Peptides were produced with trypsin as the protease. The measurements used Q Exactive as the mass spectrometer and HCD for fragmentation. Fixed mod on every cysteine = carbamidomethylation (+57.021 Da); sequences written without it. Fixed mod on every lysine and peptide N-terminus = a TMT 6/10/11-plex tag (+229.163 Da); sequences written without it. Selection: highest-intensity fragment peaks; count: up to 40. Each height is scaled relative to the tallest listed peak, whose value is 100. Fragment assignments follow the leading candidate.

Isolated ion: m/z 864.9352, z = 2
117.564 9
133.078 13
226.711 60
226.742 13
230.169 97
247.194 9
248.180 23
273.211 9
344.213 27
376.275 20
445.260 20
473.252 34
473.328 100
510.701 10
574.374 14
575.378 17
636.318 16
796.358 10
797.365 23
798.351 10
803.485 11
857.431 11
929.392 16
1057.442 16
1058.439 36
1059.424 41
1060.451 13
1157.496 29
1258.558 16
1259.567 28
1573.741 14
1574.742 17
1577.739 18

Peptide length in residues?
Residues: 10.

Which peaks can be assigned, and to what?
- 230.169: tag ion
- 344.213: b1
- 376.275: y1
- 445.260: a2
- 473.252: b2
- 473.328: y2
- 574.374: y3
- 636.318: b3

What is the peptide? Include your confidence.
1) NEYCMEVTPK | 0.99

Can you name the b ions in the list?
b1, b2 and b3.